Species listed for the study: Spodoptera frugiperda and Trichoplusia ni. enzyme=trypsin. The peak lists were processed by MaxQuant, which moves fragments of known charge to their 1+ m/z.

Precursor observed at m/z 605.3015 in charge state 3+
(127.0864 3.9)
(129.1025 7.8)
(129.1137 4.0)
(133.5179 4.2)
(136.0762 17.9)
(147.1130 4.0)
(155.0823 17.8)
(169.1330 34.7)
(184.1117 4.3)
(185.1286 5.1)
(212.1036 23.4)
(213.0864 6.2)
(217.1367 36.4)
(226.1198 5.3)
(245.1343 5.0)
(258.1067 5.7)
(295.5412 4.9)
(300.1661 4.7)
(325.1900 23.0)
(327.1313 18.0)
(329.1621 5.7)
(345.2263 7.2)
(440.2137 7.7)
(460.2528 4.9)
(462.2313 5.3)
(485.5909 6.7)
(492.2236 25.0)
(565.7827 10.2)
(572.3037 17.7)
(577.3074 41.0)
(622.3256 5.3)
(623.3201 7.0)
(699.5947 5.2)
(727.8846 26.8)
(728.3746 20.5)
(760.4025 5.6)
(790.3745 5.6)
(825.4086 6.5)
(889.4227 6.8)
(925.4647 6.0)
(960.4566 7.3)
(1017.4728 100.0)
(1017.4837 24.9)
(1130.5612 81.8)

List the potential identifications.
1. IMDPNIIGAEHYN[+0.9840]VAR	0.99

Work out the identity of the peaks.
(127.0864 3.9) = ?
(129.1025 7.8) = ?
(129.1137 4.0) = immonium R
(133.5179 4.2) = ?
(136.0762 17.9) = immonium Y
(147.1130 4.0) = ?
(155.0823 17.8) = ?
(169.1330 34.7) = ?
(184.1117 4.3) = ?
(185.1286 5.1) = ?
(212.1036 23.4) = internal-PN
(213.0864 6.2) = internal-DP
(217.1367 36.4) = a2+
(226.1198 5.3) = ?
(245.1343 5.0) = b2+
(258.1067 5.7) = ?
(295.5412 4.9) = ?
(300.1661 4.7) = ?
(325.1900 23.0) = internal-PNI
(327.1313 18.0) = internal-DPN
(329.1621 5.7) = ?
(345.2263 7.2) = y3+
(440.2137 7.7) = internal-DPNI
(460.2528 4.9) = y4+
(462.2313 5.3) = ?
(485.5909 6.7) = ?
(492.2236 25.0) = ?
(565.7827 10.2) = y10++
(572.3037 17.7) = ?
(577.3074 41.0) = ?
(622.3256 5.3) = y11++
(623.3201 7.0) = y5+
(699.5947 5.2) = ?
(727.8846 26.8) = y13++
(728.3746 20.5) = ?
(760.4025 5.6) = ?
(790.3745 5.6) = ?
(825.4086 6.5) = ?
(889.4227 6.8) = y7+
(925.4647 6.0) = b9+
(960.4566 7.3) = y8+
(1017.4728 100.0) = y9+
(1017.4837 24.9) = ?
(1130.5612 81.8) = y10+

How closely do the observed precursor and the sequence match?
Theoretical m/z = 605.3016, thus error = -0.1 ppm.